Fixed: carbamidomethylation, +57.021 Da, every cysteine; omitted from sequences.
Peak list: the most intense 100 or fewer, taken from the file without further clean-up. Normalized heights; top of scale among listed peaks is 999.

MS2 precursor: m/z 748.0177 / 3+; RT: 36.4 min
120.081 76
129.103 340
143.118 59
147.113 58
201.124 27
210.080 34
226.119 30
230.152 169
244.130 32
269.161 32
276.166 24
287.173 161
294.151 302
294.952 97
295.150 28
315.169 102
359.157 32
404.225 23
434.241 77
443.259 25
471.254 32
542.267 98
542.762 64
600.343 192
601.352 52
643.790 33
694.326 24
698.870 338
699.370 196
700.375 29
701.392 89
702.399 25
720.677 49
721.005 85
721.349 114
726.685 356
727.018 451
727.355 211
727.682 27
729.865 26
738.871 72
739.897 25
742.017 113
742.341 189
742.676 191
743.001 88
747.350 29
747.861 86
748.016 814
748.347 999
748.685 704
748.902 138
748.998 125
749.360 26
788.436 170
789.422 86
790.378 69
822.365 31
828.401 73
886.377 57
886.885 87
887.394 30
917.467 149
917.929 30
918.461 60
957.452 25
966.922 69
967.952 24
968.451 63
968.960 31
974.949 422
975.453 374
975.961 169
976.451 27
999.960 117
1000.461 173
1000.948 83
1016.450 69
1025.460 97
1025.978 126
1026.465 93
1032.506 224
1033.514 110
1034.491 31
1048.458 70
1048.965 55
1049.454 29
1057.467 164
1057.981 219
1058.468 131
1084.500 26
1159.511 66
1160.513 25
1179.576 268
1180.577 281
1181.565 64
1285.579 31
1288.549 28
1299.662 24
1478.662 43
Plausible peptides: {"KDGGIEVEESDEFIREDM(+15.99)K": 0.99}
Theoretical neutral mass: 2241.0107 Da
Precursor error: +9.2 ppm
Protein's organism: Homo sapiens
Measured neutral mass: 2241.031 Da
Fragment ions:
m/z 147.113: y1
m/z 294.151: y2
m/z 694.326: y5
m/z 542.267: y8²⁺
m/z 1285.579: y10
m/z 886.377: y14²⁺
m/z 999.960: y17²⁺
m/z 1057.467: y18²⁺
m/z 244.130: b2
m/z 471.254: b5
m/z 828.401: b8
m/z 957.452: b9
m/z 1159.511: b11
m/z 1288.549: b12
m/z 974.949: b17²⁺
m/z 1048.458: b18²⁺
m/z 129.103: y1-H2O
m/z 230.152: y2-CH4SO
m/z 790.378: y6-NH3
m/z 967.952: y17-CH4SO²⁺
m/z 226.119: b2-H2O
m/z 443.259: a5
m/z 742.017: precursor-H2O³⁺
m/z 742.341: precursor-NH3³⁺
m/z 748.016: precursor³⁺
m/z 120.081: immonium F
m/z 742.676: precursor-NH3³⁺ 13C
m/z 748.347: precursor³⁺ 13C
m/z 748.685: precursor³⁺ 13C2
m/z 886.885: y14²⁺ 13C
m/z 887.394: y14²⁺ 13C2
m/z 975.453: b17²⁺ 13C
m/z 975.961: b17²⁺ 13C2
m/z 1000.461: y17²⁺ 13C
m/z 1048.965: b18²⁺ 13C
m/z 1160.513: b11 13C

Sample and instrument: The sample under study is from Homo sapiens. Frag. method: HCD.